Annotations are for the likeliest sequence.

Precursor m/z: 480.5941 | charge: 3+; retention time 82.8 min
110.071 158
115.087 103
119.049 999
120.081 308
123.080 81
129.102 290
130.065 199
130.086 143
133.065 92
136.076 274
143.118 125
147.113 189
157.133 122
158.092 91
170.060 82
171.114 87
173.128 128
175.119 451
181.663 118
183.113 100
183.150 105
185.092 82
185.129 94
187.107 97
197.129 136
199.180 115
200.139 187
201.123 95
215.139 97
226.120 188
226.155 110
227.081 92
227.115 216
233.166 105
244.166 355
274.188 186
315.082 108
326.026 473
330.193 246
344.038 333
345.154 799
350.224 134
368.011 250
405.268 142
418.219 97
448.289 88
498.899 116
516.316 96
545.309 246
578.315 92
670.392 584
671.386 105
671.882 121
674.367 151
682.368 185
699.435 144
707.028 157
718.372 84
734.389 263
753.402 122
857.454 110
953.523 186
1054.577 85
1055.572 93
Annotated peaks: 147.113 (y1 +K), 244.166 (y2 +P), 545.309 (y5 +GPF), 682.368 (y6 +H), 753.402 (y7 +A), 953.523 (y9 +SL), 1054.577 (y10 +T), 578.315 (y11 2+ +T), 171.114 (b2 +LG), 129.102 (y1-H2O), 130.086 (y1-NH3), 226.155 (y2-H2O), 143.118 (a2), 110.071 (immonium H), 120.081 (immonium F), 1055.572 (y10 isotope)
Candidate sequences:
* LGNTTSLAHGPFPK | 99%
Modified residues: none | Calculated monoisotopic mass: 1438.7569 Da | Backbone bonds with an ion: 9 of 13 | Taxon: Mycobacterium tuberculosis | Neutral mass: 1438.760 Da | Order not shown by the fragments: L1-G2, S6-L7, G10-F12

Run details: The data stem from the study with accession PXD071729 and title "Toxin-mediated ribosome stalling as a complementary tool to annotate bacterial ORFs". This sample is of Mycobacterium tuberculosis H37Rv origin. Proteins were cut into peptides with trypsin. Instrument used: Orbitrap Eclipse.